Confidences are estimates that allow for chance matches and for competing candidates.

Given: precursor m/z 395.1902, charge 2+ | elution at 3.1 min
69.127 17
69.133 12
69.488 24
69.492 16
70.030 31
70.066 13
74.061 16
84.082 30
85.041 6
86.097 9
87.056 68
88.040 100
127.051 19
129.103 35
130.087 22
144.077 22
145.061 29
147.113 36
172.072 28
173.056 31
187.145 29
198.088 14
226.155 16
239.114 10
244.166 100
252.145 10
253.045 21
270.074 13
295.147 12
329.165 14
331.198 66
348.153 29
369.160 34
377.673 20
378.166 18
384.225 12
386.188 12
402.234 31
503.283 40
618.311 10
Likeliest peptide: NGDTASPK [near certain, 99%]
Modifications: none; Matched intensity: 70%; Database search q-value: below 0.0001; Observed mass: 788.366 Da
Fragment annotation: y1 at 147.113, y2 at 244.166, y3 at 331.198, y4 at 402.234, y5 at 503.283, y5^2 at 252.145, y6 at 618.311, b2 at 172.072, y1-H2O at 129.103, y1-NH3 at 130.087, y2-H2O at 226.155, y4-H2O at 384.225, y7-H2O^2 at 329.165, b3-NH3 at 270.074, a1 at 87.056, a2 at 144.077, precursor-H2O^2 at 386.188, GD-CO internal at 145.061, GD internal at 173.056, immonium P at 70.066, immonium T at 74.061, immonium K-NH3 at 84.082, immonium D at 88.040

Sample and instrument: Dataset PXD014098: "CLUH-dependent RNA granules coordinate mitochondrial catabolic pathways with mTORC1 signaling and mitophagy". The biological source of the sample is Mus musculus. Recorded for this sample: material: primary hepatocytes; genotype: liver-specific Cluh knockout. The enzyme used for digestion was trypsin. MS instrument: Q Exactive | fragmentation: HCD.